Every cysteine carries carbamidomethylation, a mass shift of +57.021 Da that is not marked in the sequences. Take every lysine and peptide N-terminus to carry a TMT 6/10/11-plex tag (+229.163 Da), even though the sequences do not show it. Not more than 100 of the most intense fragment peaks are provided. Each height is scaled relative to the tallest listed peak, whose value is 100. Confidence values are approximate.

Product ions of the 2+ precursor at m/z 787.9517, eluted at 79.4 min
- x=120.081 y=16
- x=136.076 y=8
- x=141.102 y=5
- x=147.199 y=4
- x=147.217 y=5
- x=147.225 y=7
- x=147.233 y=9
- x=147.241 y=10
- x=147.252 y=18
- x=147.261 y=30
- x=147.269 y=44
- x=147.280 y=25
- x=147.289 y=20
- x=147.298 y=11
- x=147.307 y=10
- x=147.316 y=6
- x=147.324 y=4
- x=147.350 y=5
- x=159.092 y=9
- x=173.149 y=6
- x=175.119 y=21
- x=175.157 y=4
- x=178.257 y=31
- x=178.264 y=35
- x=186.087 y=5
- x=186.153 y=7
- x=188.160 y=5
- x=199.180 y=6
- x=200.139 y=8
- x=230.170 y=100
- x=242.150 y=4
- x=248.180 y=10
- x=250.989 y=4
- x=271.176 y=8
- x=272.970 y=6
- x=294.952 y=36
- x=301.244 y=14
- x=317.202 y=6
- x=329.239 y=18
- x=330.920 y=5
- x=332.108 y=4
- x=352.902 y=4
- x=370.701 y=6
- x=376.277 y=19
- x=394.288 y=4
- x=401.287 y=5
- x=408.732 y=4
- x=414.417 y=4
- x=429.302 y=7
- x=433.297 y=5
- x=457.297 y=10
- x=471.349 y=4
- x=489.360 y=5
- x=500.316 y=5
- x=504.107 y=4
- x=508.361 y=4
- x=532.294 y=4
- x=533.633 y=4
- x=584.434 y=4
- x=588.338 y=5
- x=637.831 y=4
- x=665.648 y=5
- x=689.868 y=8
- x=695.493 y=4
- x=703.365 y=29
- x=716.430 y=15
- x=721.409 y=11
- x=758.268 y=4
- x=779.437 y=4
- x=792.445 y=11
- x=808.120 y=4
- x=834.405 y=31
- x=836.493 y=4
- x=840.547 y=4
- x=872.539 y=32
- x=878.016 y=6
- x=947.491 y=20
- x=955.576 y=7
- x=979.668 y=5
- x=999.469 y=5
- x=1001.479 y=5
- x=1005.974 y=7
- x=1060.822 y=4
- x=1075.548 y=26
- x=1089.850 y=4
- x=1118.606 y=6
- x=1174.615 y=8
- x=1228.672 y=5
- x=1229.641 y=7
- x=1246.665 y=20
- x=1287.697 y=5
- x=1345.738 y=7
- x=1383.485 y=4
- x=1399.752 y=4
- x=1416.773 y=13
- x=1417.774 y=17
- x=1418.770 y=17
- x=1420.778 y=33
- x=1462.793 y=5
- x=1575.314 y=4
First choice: VQMDMLQVLLR
ID confidence: high, 99%
Elemental formula: C66[13C]4H124N17[15N]O18S2; Mass error: +0.1 ppm; Explained intensity: 34%; Protein match: DNA polymerase (Pold1, A0A8C2LHP4); Taxon: Cricetulus griseus; Measured neutral mass: 1573.889 Da
Peak identities:
175.119,y1
230.170,tag ion
271.176,y2-NH3
301.244,a1
329.239,b1
401.287,y3
429.302,a2
457.297,b2
588.338,b3
703.365,b4
779.437,p-NH3^2
834.405,b5
872.539,y7
947.491,b6
1075.548,b7
1118.606,y9
1174.615,b8
1229.641,y10-NH3
1246.665,y10
1287.697,b9

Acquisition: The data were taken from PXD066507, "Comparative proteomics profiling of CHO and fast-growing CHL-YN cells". In terms of species, the sample is from Cricetulus griseus. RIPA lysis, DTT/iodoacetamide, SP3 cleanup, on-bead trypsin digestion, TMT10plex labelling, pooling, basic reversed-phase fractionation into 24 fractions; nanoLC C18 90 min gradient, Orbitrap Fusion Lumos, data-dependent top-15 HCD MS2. Sample conditions: tmt channels: CHO-K1-IgG cells, CHL-YN-IgG cells, lung tissue (triplicates); fraction: 23. The digesting enzyme was trypsin. How were the spectra acquired? On Orbitrap Fusion Lumos, using HCD.